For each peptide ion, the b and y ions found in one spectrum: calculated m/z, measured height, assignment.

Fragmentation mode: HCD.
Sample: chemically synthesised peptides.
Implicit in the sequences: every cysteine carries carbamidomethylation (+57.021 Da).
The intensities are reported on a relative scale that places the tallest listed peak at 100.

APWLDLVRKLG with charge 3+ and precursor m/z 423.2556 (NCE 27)
169.097 = 12 <b2>
189.123 = 8 <y2>
343.240 = 24 <y6^2+>
400.753 = 11 <y7^2+>
457.295 = 47 <y8^2+>
473.319 = 8 <y4>
550.335 = 100 <y9^2+>
572.388 = 7 <y5>
598.861 = 39 <y10^2+>
685.472 = 5 <y6>
800.499 = 28 <y7>
913.583 = 15 <y8>

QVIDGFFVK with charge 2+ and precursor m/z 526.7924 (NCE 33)
147.113 = 35 <y1>
228.134 = 15 <b2>
246.181 = 16 <y2>
341.218 = 2 <b3>
393.250 = 11 <y3>
413.229 = 4 <y7^2+>
540.318 = 4 <y4>
597.340 = 22 <y5>
712.366 = 100 <y6>
825.451 = 59 <y7>
906.472 = 3 <b8>
924.519 = 7 <y8>

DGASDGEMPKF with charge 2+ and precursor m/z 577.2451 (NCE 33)
166.086 = 100 <y1>
173.056 = 86 <b2>
244.093 = 50 <b3>
294.181 = 30 <y2>
331.125 = 8 <b4>
391.234 = 91 <y3>
522.274 = 22 <y4>
708.339 = 26 <y6>
823.365 = 21 <y7>
910.398 = 43 <y8>
981.435 = 4 <y9>

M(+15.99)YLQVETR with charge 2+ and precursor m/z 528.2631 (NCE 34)
175.119 = 11 <y1>
276.167 = 39 <y2>
311.106 = 38 <b2>
316.672 = 1 <y5^2+>
373.214 = 1 <y6^2+>
405.209 = 23 <y3>
424.190 = 29 <b3>
504.278 = 41 <y4>
552.249 = 2 <b4>
632.336 = 87 <y5>
745.420 = 100 <y6>
908.484 = 22 <y7>

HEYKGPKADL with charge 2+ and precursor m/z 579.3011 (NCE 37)
132.102 = 5 <y1>
267.109 = 100 <b2>
420.722 = 26 <b7^2+>
430.172 = 12 <b3>
456.240 = 19 <b8^2+>
513.754 = 17 <b9^2+>
543.314 = 24 <y5>
558.267 = 8 <b4>
600.335 = 33 <y6>
615.289 = 9 <b5>
728.430 = 17 <y7>
891.493 = 32 <y8>
1020.536 = 15 <y9>

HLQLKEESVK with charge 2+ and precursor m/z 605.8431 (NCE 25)
147.113 = 69 <y1>
251.150 = 100 <b2>
462.256 = 19 <y4>
532.790 = 15 <b9^2+>
537.314 = 44 <y9^2+>
719.393 = 16 <y6>
832.477 = 18 <y7>
878.473 = 16 <b7>
960.536 = 97 <y8>
1064.573 = 22 <b9>

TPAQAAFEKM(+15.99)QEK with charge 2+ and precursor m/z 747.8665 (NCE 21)
147.113 = 14 <y1>
199.108 = 11 <b2>
270.145 = 12 <b3>
276.155 = 9 <y2>
398.203 = 39 <b4>
404.214 = 10 <y3>
469.241 = 29 <b5>
540.278 = 18 <b6>
551.249 = 23 <y4>
613.298 = 21 <y10^2+>
648.816 = 100 <y11^2+>
674.814 = 42 <b12^2+>
679.344 = 30 <y5>
687.346 = 12 <b7>
697.343 = 31 <y12^2+>
808.387 = 18 <y6>
816.389 = 25 <b8>
955.455 = 33 <y7>
1026.492 = 47 <y8>
1097.530 = 24 <y9>
1296.625 = 11 <y11>
1348.620 = 10 <b12>

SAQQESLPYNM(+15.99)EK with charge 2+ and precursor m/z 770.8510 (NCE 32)
147.113 = 2 <y1>
159.076 = 13 <b2>
276.155 = 3 <y2>
287.135 = 14 <b3>
399.179 = 4 <y6^2+>
415.194 = 9 <b4>
423.191 = 10 <y3>
455.721 = 1 <y7^2+>
537.234 = 14 <y4>
544.236 = 7 <b5>
627.787 = 1 <y10^2+>
631.268 = 3 <b6>
691.816 = 1 <y11^2+>
700.297 = 5 <y5>
727.335 = 2 <y12^2+>
744.352 = 2 <b7>
797.350 = 100 <y6>
910.434 = 10 <y7>
997.466 = 19 <y8>
1126.509 = 11 <y9>
1254.567 = 5 <y10>
1382.626 = 1 <y11>

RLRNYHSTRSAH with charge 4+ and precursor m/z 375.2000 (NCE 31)
156.077 = 100 <y1>
213.650 = 12 <b3^2+>
227.114 = 11 <y2>
270.672 = 16 <b4^2+>
280.824 = 8 <b6^3+>
309.835 = 5 <b7^3+>
314.146 = 9 <y3>
329.667 = 26 <y6^2+>
352.204 = 13 <b5^2+>
395.551 = 49 <b9^3+>
398.196 = 23 <y7^2+>
420.733 = 32 <b6^2+>
424.562 = 36 <b10^3+>
447.897 = 11 <y11^3+>
448.241 = 31 <b11^3+>
464.249 = 7 <b7^2+>
514.773 = 6 <b8^2+>
571.295 = 9 <y5>
658.327 = 28 <y6>

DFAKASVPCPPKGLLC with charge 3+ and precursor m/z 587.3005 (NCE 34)
179.048 = 100 <y1>
263.103 = 12 <b2>
292.133 = 12 <y2>
334.140 = 5 <b3>
344.197 = 1 <y6^2+>
392.723 = 15 <y7^2+>
408.716 = 1 <b8^2+>
462.235 = 3 <b4>
462.238 = 3 <y4>
472.738 = 2 <y8^2+>
488.731 = 1 <b9^2+>
521.265 = 11 <y9^2+>
533.272 = 8 <b5>
537.258 = 1 <b10^2+>
570.799 = 1 <y10^2+>
590.333 = 3 <y5>
620.304 = 9 <b6>
678.342 = 3 <b13^2+>
687.386 = 14 <y6>
719.372 = 28 <b7>
734.884 = 2 <b14^2+>
749.399 = 1 <y14^2+>
784.439 = 67 <y7>
816.425 = 1 <b8>
944.469 = 3 <y8>
976.456 = 4 <b9>
1041.522 = 2 <y9>

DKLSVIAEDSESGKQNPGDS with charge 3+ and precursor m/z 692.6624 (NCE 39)
106.050 = 25 <y1>
221.077 = 22 <y2>
244.129 = 34 <b2>
278.098 = 4 <y3>
357.213 = 36 <b3>
373.177 = 2 <y7^2+>
375.151 = 100 <y4>
444.245 = 17 <b4>
486.256 = 3 <b9^2+>
489.194 = 10 <y5>
543.314 = 43 <b5>
656.398 = 28 <b6>
727.435 = 14 <b7>
745.348 = 5 <y7>
767.337 = 4 <y15^2+>
802.369 = 11 <y8>
856.477 = 6 <b8>
889.401 = 16 <y9>
971.504 = 8 <b9>